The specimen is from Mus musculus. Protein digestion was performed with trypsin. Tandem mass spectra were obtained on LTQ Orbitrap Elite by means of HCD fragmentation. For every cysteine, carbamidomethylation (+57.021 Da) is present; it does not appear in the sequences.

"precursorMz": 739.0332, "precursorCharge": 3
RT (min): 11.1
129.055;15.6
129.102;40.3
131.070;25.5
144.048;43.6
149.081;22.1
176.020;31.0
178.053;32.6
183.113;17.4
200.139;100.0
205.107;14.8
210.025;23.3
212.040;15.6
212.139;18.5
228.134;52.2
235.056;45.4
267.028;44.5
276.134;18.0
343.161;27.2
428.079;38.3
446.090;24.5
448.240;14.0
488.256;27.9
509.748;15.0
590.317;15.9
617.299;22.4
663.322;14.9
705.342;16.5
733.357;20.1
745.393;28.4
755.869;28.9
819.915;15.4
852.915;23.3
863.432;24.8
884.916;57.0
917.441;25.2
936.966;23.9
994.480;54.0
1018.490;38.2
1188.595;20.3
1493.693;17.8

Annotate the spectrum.
488.256 is y4 | 617.299 is y5 | 745.393 is y6 | 917.441 is y8 | 1018.490 is y9 | 509.748 is y9++ | 1188.595 is y11 | 755.869 is y14++ | 819.915 is y15++ | 863.432 is y16++ | 936.966 is y17++ | 994.480 is y18++ | 663.322 is y18+++ | 228.134 is b2 | 343.161 is b3 | 1493.693 is y14-NH3 | 200.139 is a2 | 733.357 is prec-NH3+++

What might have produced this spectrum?
NLDFSKGHQGITGDKEGQQR, 99%